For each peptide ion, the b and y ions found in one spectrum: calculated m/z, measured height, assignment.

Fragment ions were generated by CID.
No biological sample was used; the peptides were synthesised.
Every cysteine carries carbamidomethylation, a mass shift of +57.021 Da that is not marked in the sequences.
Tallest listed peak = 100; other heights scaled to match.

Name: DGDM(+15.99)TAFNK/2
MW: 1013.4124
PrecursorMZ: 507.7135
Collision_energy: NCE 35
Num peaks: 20
147.113 7 y(1)
173.056 6 b(2)
240.134 1 y(4)^2+
261.156 65 y(2)
288.083 22 b(3)
290.658 2 y(5)^2+
364.176 10 y(6)^2+
408.224 100 y(3)
421.689 34 y(7)^2+
435.118 31 b(4)
450.200 35 y(8)^2+
479.261 97 y(4)
536.166 15 b(5)
580.309 71 y(5)
607.203 33 b(6)
727.344 34 y(6)
754.271 29 b(7)
842.371 10 y(7)
868.314 20 b(8)
899.393 1 y(8)

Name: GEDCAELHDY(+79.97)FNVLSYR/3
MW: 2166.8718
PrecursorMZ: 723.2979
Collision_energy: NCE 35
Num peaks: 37
302.098 2 b(3)
319.187 1 y(5)^2+
338.182 7 y(2)
376.208 6 y(6)^2+
425.214 35 y(3)
449.743 2 y(7)^2+
456.679 1 b(8)^2+
462.129 3 b(4)
514.193 2 b(9)^2+
533.166 4 b(5)
538.298 100 y(4)
571.258 3 y(8)^2+
628.771 4 y(9)^2+
635.708 18 b(10)^2+
637.367 31 y(5)
662.209 4 b(6)
697.300 21 y(10)^2+
709.242 42 b(11)^2+
751.410 32 y(6)
753.842 11 y(11)^2+
766.263 36 b(12)^2+
775.293 5 b(7)
815.798 56 b(13)^2+
818.364 7 y(12)^2+
853.882 13 y(13)^2+
872.340 29 b(14)^2+
898.478 9 y(7)
912.352 4 b(8)
915.856 8 b(15)^2+
933.898 15 y(14)^2+
991.411 73 y(15)^2+
997.387 3 b(16)^2+
1027.379 4 b(9)
1141.508 1 y(8)
1256.535 1 y(9)
1270.408 5 b(10)
1417.477 3 b(11)

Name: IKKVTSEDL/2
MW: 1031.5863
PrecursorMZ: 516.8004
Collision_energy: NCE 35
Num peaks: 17
242.186 7 b(2)
247.129 6 y(2)
370.281 3 b(3)
376.171 2 y(3)
393.740 4 b(7)^2+
451.253 100 b(8)^2+
460.258 32 y(8)^2+
463.203 5 y(4)
469.350 10 b(4)
564.251 7 y(5)
570.397 8 b(5)
657.429 3 b(6)
663.320 5 y(6)
786.472 10 b(7)
791.415 42 y(7)
901.499 6 b(8)
919.509 6 y(8)

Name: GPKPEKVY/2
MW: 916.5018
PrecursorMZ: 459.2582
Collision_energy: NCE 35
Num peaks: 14
155.081 5 b(2)
182.081 20 y(1)
281.150 16 y(2)
283.176 9 b(3)
319.187 5 b(6)^2+
368.721 100 b(7)^2+
382.221 16 y(6)^2+
409.245 4 y(3)
430.747 4 y(7)^2+
509.272 6 b(5)
635.340 35 y(5)
637.367 34 b(6)
736.435 26 b(7)
763.435 3 y(6)

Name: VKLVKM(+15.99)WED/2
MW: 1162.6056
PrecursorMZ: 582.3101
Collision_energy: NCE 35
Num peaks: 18
228.171 26 b(2)
263.087 2 y(2)
341.255 20 b(3)
358.230 3 b(6)^2+
412.186 3 y(6)^2+
440.323 25 b(4)
449.167 5 y(3)
451.270 4 b(7)^2+
468.728 2 y(7)^2+
515.791 90 b(8)^2+
532.776 28 y(8)^2+
568.418 12 b(5)
596.202 8 y(4)
715.453 5 b(6)
724.297 38 y(5)
823.365 34 y(6)
901.533 12 b(7)
936.450 100 y(7)

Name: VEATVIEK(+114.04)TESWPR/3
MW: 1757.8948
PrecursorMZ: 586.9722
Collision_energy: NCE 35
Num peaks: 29
175.119 1 y(1)
229.118 20 b(2)
229.629 3 y(3)^2+
272.172 12 y(2)
273.145 3 y(4)^2+
300.155 4 b(3)
388.190 3 y(6)^2+
401.203 6 b(4)
458.251 10 y(3)
500.271 9 b(5)
509.259 14 y(7)^2+
543.295 8 b(9)^2+
545.283 14 y(4)
573.781 17 y(8)^2+
607.817 2 b(10)^2+
613.356 4 b(6)
630.323 24 y(9)^2+
651.333 3 b(11)^2+
674.326 12 y(5)
679.857 19 y(10)^2+
730.381 27 y(11)^2+
742.398 8 b(7)
744.372 7 b(12)^2+
765.899 100 y(12)^2+
775.373 23 y(6)
792.899 4 b(13)^2+
830.420 32 y(13)^2+
984.536 1 b(8)
1017.511 1 y(7)

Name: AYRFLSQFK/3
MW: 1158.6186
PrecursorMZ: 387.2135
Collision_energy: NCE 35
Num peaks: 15
235.108 6 b(2)
255.140 19 y(4)^2+
269.642 4 b(4)^2+
294.181 8 y(2)
326.184 47 b(5)^2+
369.700 11 b(6)^2+
391.209 4 b(3)
422.240 9 y(3)
463.266 53 y(7)^2+
507.264 2 b(8)^2+
509.272 100 y(4)
538.277 6 b(4)
544.798 64 y(8)^2+
622.356 6 y(5)
651.361 6 b(5)

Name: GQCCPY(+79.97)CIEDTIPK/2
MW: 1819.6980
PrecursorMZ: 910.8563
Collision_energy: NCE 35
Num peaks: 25
346.118 10 b(3)
357.250 4 y(3)
408.229 3 y(7)^2+
458.297 6 y(4)
488.244 2 y(8)^2+
506.149 15 b(4)
573.324 7 y(5)
603.201 2 b(5)
658.286 10 y(10)^2+
702.367 8 y(6)
738.301 12 y(11)^2+
815.451 6 y(7)
818.316 66 y(12)^2+
846.231 71 b(6)
882.346 10 y(13)^2+
975.482 8 y(8)
1006.262 2 b(7)
1119.346 6 b(8)
1218.511 3 y(9)
1248.388 10 b(9)
1315.564 100 y(10)
1363.415 7 b(10)
1464.463 2 b(11)
1475.595 23 y(11)
1577.547 17 b(12)

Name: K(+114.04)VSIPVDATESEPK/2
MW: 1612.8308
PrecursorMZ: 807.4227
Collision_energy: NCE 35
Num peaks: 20
244.166 1 y(2)
342.214 10 b(2)
429.246 8 b(3)
460.240 2 y(4)
542.330 40 b(4)
589.283 1 y(5)
690.330 2 y(6)
738.451 2 b(6)
761.368 6 y(7)
853.478 3 b(7)
876.395 3 y(8)
924.515 1 b(8)
975.463 1 y(9)
1072.516 100 y(10)
1154.605 2 b(10)
1185.600 10 y(11)
1241.637 2 b(11)
1272.632 41 y(12)
1370.680 5 b(12)
1371.700 4 y(13)

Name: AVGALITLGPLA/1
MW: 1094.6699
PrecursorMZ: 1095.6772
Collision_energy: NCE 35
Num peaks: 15
357.213 5 y(4)
412.255 6 b(5)
470.297 6 y(5)
525.340 14 b(6)
571.345 49 y(6)
626.387 62 b(7)
684.429 12 y(7)
739.471 100 b(8)
796.493 94 b(9)
797.513 8 y(8)
868.550 2 y(9)
893.545 12 b(10)
925.572 18 y(10)
1006.630 69 b(11)
1024.640 3 y(11)